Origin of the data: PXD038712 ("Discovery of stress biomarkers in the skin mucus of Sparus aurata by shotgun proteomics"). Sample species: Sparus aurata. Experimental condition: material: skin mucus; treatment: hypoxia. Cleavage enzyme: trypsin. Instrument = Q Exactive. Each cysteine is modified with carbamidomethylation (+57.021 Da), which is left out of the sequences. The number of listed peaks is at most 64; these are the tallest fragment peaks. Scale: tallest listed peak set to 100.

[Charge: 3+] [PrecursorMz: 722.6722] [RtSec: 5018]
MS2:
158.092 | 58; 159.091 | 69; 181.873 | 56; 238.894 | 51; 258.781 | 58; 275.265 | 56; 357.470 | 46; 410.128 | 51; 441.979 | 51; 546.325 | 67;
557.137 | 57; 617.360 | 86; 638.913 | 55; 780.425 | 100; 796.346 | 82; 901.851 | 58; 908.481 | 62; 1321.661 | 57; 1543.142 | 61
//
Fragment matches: 546.325 y6, 617.360 y7, 780.425 y8, 908.481 y9, 158.092 a2, 159.091 Imm-W
Plausible peptides:
- NAWADNANACAVQYAGTGALK, low, 60%
Precursor neutral mass: 2164.995 Da